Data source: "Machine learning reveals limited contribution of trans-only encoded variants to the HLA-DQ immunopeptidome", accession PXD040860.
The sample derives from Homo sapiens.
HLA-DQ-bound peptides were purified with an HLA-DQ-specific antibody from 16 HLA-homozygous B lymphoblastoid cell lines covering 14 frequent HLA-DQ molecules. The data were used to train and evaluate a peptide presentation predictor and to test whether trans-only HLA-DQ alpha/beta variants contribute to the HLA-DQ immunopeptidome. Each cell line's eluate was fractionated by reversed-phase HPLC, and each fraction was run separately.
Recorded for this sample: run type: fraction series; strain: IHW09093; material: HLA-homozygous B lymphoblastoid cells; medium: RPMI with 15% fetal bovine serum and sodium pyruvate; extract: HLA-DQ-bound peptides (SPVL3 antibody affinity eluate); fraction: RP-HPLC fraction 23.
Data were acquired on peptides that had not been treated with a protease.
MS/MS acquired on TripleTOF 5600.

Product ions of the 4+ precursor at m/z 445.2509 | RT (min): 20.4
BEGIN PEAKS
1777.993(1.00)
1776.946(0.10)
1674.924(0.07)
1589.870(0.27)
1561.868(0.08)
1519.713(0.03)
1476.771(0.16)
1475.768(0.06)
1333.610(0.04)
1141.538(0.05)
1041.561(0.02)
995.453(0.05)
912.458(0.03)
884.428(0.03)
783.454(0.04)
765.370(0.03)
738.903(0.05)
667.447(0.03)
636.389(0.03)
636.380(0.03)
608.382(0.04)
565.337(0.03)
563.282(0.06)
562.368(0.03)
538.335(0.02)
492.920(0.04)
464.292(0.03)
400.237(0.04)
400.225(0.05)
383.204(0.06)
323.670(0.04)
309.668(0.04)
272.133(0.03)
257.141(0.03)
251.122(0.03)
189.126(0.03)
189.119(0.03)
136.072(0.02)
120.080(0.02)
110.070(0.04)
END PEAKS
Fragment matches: 1589.87 (b13), 1476.77 (b12), 1561.87 (a13), 383.20 (b3-NH3), 400.23 (b3), 738.90 (b12^2), 110.07 (imm H), 189.13 (y2), 272.13 (b2), 538.34 (y5), 120.08 (imm F)
Candidate sequences:
1) RDKYMFATKVVHLLG | 90%
Modifications: none
Elemental formula: C82H132N22O20S
Calculated monoisotopic mass: 1776.9709 Da
Share of listed intensity explained: 28%
Protein: Sortilin-related receptor (SORL1, Q92673)
Residues: 303-317
Species: Homo sapiens